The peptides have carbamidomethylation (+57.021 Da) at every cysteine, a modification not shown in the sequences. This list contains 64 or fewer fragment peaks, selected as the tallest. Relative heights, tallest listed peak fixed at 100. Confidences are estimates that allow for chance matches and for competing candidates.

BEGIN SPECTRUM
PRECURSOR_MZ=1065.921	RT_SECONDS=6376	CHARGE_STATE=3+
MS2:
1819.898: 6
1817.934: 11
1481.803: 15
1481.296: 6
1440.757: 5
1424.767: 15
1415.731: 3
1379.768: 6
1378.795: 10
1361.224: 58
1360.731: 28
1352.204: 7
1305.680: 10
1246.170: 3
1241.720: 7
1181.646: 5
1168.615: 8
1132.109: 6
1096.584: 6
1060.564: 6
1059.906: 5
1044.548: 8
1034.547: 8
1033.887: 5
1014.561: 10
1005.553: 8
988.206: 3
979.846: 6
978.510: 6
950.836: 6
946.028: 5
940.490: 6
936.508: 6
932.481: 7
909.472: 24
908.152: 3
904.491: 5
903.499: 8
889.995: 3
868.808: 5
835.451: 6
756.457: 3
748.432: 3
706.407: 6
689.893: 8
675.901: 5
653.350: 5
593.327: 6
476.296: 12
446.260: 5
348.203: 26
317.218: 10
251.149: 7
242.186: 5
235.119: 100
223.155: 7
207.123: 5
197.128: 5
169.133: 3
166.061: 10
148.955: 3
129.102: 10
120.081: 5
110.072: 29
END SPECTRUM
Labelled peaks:
ion	m/z
b(2)+	235.119
y(25)++ isotope	1361.224
immonium H	110.072
y(25)++	1360.731
b(3)+	348.203
y(17)++	909.472
y(27)++ isotope	1481.803
y(26)++	1424.767
b(4)+	476.296
y(17)+	1817.934
b(12)+	1378.795
b(19)++	1014.561
y(11)+	1305.680
y(3)+	317.218
y(1)-H2O+	129.102
y(10)+	1168.615
y(19)++	1034.547
b(12)++	689.893
y(9)+	1005.553
b(11)+	1241.720
int HI	251.149
y(25)-NH3++	1352.204
int HI-CO	223.155
y(5)+	593.327
y(6)+	706.407
y(7)+	835.451
y(27)++	1481.296
y(4)+	446.260
prec-H2O+++	1059.906
a(2)+	207.123
immonium F	120.081
y(11)++	653.350
y(2)-H2O+	242.186
b(18)++	946.028
Peptide call: PHIKPLQNLSLHPGSSALHYAVELFEGLK
Estimated confidence: 99%
Mods: none | Monoisotopic mass: 3194.7241 Da | Explained intensity: 76% | Organism: Homo sapiens | Observed mass: 3194.741 Da

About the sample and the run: The sample was sourced from Homo sapiens. Recorded for this sample: material: cultured cells; method: SILAC triplex (light, medium, heavy), Q Exactive HCD DDA; mixed cell types: embryonic stem cells, embryonic stem cell-derived MSC, bone marrow-derived MSC; extract: cytosolic protein fraction; fraction: 9. Protein cleavage by trypsin. Fragmentation by HCD.